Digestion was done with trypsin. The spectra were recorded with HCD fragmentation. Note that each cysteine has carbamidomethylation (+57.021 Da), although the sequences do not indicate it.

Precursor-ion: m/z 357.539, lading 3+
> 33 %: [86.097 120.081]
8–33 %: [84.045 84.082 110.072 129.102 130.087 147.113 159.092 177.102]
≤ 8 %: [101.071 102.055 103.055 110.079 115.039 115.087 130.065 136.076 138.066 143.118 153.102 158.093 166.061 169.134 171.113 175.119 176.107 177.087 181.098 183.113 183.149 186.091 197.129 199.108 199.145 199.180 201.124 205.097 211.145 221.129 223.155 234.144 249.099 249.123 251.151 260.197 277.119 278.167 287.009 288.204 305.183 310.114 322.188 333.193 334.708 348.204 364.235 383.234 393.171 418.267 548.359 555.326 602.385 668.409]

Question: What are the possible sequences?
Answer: GFTPLHLASK (99%)

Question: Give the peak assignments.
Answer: 84.08 -> K-NH3 immonium; 86.10 -> L/I immonium; 110.07 -> H immonium; 120.08 -> F immonium; 129.10 -> y1-H2O; 130.09 -> y1-NH3; 147.11 -> y1; 171.11 -> internal-TP-CO; 177.10 -> a2; 181.10 -> internal-TP-H2O; 183.15 -> internal-PL-CO; 199.11 -> internal-TP; 201.12 -> y4-NH3²⁺; 205.10 -> b2; 211.15 -> internal-PL; 221.13 -> internal-FT-CO; 223.16 -> internal-LH-CO; 234.14 -> y2; 249.12 -> internal-FT; 251.15 -> internal-LH; 278.17 -> y5²⁺; 305.18 -> y3; 322.19 -> internal-HLA; 334.71 -> y6²⁺; 348.20 -> internal-PLH; 364.24 -> internal-LHL; 383.23 -> y7²⁺; 418.27 -> y4; 555.33 -> y5; 668.41 -> y6

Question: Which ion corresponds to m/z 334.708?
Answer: The identity of the m/z 334.708 peak is y6²⁺: the last 6 residues (LHLASK), charge 2+.

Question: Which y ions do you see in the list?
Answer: y1, y2, y3, y4, y5, y6 and y7.

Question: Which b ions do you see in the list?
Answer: b2.